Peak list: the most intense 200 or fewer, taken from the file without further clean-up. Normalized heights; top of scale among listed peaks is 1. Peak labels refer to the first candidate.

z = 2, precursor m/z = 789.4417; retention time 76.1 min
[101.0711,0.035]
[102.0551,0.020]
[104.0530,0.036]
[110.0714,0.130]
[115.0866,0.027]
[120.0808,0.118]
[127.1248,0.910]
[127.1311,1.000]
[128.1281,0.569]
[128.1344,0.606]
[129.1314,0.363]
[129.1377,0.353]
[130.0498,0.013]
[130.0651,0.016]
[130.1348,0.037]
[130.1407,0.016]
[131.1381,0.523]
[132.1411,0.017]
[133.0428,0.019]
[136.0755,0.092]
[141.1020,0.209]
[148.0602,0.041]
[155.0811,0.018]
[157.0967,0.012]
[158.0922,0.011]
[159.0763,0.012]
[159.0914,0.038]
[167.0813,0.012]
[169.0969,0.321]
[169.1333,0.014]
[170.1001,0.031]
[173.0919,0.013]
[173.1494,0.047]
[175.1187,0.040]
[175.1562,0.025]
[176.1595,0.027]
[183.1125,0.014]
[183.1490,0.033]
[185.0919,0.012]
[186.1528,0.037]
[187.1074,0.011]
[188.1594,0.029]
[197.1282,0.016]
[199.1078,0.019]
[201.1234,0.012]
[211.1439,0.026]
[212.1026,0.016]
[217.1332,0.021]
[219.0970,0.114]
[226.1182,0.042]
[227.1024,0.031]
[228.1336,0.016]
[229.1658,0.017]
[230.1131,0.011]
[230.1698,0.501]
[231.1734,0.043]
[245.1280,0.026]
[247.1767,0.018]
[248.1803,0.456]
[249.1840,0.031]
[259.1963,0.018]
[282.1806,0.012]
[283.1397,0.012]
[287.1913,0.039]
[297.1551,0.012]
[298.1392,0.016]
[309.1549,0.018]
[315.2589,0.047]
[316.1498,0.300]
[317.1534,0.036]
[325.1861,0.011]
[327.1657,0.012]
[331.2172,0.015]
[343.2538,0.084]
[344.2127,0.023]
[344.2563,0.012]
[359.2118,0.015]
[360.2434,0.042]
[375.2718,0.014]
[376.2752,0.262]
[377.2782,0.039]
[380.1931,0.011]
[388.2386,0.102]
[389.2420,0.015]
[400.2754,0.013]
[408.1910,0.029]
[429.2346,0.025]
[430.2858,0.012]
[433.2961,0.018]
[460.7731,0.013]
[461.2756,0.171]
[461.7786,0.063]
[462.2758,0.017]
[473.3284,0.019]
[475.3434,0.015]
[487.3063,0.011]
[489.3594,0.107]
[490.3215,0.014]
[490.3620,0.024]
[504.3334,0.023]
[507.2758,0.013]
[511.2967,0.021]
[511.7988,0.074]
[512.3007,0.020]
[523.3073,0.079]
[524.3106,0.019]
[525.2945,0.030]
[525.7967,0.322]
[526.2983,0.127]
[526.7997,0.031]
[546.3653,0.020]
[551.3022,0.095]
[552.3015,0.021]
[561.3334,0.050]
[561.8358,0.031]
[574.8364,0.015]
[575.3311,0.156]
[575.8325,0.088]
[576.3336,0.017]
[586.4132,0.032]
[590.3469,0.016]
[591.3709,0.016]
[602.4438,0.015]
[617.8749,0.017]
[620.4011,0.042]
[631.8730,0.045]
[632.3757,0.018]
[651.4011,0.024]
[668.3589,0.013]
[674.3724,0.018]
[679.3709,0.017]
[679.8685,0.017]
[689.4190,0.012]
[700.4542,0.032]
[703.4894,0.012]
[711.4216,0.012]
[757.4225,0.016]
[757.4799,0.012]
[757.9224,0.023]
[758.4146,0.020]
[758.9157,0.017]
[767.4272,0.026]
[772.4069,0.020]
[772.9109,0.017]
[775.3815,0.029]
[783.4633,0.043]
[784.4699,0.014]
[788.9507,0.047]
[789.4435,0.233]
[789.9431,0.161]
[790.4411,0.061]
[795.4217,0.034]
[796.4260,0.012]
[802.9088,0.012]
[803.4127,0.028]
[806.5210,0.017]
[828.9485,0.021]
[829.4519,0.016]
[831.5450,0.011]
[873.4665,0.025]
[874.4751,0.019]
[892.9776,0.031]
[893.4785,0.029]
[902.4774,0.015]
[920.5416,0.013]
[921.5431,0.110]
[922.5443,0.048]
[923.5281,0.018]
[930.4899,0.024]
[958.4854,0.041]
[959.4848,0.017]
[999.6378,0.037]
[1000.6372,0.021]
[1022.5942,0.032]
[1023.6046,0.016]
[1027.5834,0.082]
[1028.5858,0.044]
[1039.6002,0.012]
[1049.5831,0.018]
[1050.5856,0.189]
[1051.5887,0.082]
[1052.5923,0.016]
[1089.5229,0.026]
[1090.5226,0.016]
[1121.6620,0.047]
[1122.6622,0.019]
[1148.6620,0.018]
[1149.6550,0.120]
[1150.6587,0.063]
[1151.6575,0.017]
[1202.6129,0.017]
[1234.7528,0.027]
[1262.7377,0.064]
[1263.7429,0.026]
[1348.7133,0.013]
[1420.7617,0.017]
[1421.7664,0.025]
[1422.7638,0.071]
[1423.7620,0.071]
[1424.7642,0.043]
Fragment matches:
m/z 127.1311: tag reporter
m/z 127.1248: tag reporter
m/z 128.1344: tag reporter
m/z 128.1281: tag reporter
m/z 131.1381: tag reporter
m/z 230.1698: cleaved tag
m/z 129.1314: tag reporter
m/z 129.1377: tag reporter
m/z 376.2752: y1+
m/z 789.4435: precursor++
m/z 789.9431: precursor++ isotope
m/z 120.0808: imm(F)
m/z 489.3594: y2+
m/z 388.2386: b2+
m/z 551.3022: b3+
m/z 136.0755: imm(Y)
m/z 1027.5834: y6+
m/z 523.3073: a3+
m/z 790.4411: precursor++ 2nd isotope
m/z 1028.5858: y6+ isotope
m/z 783.4633: y4+
m/z 231.1734: cleaved tag isotope
m/z 360.2434: a2+
m/z 620.4011: y3+
m/z 958.4854: b6+
m/z 377.2782: y1+ isotope
m/z 287.1913: b1+
m/z 130.1348: tag reporter
m/z 104.0530: imm(M)
m/z 795.4217: b5+
m/z 1089.5229: b7+
m/z 767.4272: a5+
m/z 930.4899: a6+
m/z 490.3620: y2+ isotope
m/z 552.3015: b3+ isotope
m/z 524.3106: a3+ isotope
m/z 259.1963: a1+
m/z 959.4848: b6+ isotope
m/z 1202.6129: b8+
m/z 132.1411: tag reporter isotope
m/z 1090.5226: b7+ isotope
m/z 130.1407: tag reporter
m/z 389.2420: b2+ isotope
m/z 784.4699: y4+ isotope
m/z 796.4260: b5+ isotope
Best match: [+229.1629]-GTYPFYMLK[+229.1629] (prob. 99%)
Mods: a TMT 6/10/11-plex tag on the N-terminus and a TMT 6/10/11-plex tag on K9
Theoretical neutral mass: 1576.8729 Da
Precursor mass error: -2.6 ppm
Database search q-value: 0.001
Measured neutral mass: 1576.869 Da
Residues the ladder does not order: P4-F5

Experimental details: Proteins were subjected to digestion with trypsin. Instrument used: Q Exactive. Fragmentation used: HCD.